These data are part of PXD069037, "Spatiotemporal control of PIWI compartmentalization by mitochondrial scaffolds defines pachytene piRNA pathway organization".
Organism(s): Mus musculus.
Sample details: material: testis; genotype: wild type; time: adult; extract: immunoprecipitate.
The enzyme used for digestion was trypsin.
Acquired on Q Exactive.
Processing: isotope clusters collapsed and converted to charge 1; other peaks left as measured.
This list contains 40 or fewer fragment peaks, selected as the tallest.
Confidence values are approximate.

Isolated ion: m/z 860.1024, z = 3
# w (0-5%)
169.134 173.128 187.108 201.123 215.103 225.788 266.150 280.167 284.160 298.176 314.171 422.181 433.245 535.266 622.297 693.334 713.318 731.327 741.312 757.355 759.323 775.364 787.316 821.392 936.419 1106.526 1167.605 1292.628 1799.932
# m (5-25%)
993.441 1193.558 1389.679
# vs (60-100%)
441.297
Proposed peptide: ELVMTQSPLSLSVSLGDQASISC[+57.0215]R - highly likely, 90%
PTMs: carbamidomethylation on C23
Formula: C107H184N30O39S2
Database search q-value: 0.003
Peak assignments:
993.441,y9+
1193.558,y11+
821.392,y7+
622.297,y5+
422.181,y3+
693.334,y6+
936.419,y8+
1106.526,y10+
535.266,y4+
1292.628,y12+
280.167,internal SPL-H2O
298.176,internal SPL